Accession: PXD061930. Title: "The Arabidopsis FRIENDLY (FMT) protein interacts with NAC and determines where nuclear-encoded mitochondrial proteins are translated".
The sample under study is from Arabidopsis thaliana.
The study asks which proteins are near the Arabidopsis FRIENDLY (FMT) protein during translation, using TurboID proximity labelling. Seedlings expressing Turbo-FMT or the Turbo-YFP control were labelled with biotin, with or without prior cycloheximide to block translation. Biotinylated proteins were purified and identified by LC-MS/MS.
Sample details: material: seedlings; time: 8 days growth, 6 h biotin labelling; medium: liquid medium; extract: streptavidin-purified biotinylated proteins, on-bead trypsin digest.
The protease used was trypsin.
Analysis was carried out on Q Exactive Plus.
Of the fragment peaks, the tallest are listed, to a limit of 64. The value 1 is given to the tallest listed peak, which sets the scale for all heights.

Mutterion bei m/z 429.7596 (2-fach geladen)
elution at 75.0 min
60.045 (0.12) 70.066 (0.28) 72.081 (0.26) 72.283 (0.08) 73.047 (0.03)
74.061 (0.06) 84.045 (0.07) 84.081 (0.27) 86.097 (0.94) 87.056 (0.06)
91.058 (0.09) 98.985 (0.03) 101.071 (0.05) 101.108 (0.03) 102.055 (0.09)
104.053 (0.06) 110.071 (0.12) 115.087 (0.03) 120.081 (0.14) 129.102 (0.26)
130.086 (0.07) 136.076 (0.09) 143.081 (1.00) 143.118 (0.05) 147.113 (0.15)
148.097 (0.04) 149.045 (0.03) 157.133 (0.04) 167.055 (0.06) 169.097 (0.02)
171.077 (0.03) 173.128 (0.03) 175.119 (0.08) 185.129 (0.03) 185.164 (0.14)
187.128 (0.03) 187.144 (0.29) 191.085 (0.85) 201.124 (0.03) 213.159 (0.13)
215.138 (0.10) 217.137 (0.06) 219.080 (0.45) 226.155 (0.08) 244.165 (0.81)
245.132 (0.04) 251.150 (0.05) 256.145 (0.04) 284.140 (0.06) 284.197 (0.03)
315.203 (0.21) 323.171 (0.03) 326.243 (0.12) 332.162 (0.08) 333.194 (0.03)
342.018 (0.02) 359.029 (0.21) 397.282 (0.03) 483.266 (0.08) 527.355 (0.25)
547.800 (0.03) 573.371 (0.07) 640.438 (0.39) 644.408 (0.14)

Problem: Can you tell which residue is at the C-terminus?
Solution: Lysine (K).

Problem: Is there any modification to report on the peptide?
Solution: No, nothing to report.

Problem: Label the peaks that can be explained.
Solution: y1 147.113, y2 244.165, y3 315.203, y5 527.355, y6 640.438, b2 219.080, b3 332.162, y1-H2O 129.102, y1-NH3 130.086, y2-H2O 226.155, a1 60.045, a2 191.085, internal LA-CO 157.133, internal AP 169.097, internal LA 185.129, internal LV-CO 185.164, internal LV 213.159, internal ML-CO 217.137, internal ML 245.132, internal VLA 284.197, internal LVL 326.243, internal LVLA 397.282, imm. P 70.066, imm. V 72.081, imm. K-NH3 84.081, imm. L/I 86.097, imm. K 101.108, imm. M 104.053

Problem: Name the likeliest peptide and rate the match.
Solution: SMLVLAPK [99%]

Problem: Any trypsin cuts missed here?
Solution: No site was missed.

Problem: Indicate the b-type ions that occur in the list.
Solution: b2 and b3.